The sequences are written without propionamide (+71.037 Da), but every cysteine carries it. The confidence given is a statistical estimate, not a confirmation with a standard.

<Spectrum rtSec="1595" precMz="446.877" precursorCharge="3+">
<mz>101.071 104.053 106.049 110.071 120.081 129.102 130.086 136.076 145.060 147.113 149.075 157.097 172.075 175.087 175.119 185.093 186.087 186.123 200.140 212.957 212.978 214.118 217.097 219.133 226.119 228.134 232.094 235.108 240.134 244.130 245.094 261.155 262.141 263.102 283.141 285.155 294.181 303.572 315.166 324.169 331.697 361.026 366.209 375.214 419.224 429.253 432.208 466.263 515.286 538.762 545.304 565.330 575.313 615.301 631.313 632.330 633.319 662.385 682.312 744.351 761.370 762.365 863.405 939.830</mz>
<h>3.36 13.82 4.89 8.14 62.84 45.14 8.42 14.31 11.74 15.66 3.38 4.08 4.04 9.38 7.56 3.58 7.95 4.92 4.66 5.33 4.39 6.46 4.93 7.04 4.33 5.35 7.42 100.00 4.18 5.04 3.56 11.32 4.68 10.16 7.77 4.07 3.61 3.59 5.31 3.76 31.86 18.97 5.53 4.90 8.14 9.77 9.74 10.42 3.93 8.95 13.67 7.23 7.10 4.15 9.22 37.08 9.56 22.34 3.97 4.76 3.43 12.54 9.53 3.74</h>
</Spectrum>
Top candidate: DFGGVTN(deam)GKAEDK - very high, 98%
Mods: deamidation on N7
Molecular formula: C56H87N15O23
Calculated monoisotopic mass: 1337.6099 Da
Matched intensity: 45%
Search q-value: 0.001
From protein: Complex I assembly factor ACAD9, mitochondrial (ACAD9, A0A3Q1MP25)
Protein positions: 249-261
Species: Bos taurus
Precursor neutral mass: 1337.609 Da
Marked peaks: 120.081 F immonium, 129.102 y1-H2O, 130.086 y1-NH3, 147.113 y1, 214.118 GGV internal, 235.108 a2, 244.130 y2-H2O, 245.094 b2-H2O, 262.141 y2, 263.102 b2, 315.166 y6-H2O(2+), 324.169 y6(2+), 432.208 y8(2+), 538.762 y11(2+), 744.351 y7-H2O, 762.365 y7, 863.405 y8

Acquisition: The biological material was derived from Bos taurus. Sample details: strain: German Holstein; material: kidney cortex and medulla; medium: total mixed ration, 15% crude protein. Enzyme used for proteolysis: trypsin. The spectra were recorded on Q Exactive HF.